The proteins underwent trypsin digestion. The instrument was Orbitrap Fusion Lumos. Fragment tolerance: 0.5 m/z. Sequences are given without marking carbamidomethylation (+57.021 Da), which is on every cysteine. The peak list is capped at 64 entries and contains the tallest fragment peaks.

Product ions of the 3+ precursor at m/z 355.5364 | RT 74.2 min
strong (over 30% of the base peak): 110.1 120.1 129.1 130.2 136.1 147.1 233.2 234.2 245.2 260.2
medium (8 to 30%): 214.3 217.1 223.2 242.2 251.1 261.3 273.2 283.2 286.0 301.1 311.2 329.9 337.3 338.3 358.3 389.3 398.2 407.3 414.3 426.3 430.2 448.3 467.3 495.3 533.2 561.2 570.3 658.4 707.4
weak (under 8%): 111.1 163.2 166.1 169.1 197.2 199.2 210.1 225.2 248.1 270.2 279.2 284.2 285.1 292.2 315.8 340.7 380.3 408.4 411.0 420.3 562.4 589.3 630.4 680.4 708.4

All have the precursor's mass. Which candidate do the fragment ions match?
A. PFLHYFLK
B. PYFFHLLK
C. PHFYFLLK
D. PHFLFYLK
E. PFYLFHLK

A, sequence PFLHYFLK. b and y ion matches: 14 for A, 5 for B, 4 for C, 7 for D and 7 for E.

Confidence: 0.99
Matched peaks: 110.1 imm H; 120.1 imm F; 129.1 y1-H2O; 136.1 imm Y; 147.1 y1; 217.1 a2; 242.2 y2-H2O; 245.2 b2; 248.1 b4 2+; 260.2 y2; 329.9 b5 2+; 358.3 b3; 389.3 y3-H2O; 407.3 y3; 408.4 y3 isotope; 495.3 b4; 570.3 y4; 658.4 b5; 707.4 y5; 708.4 y5 isotope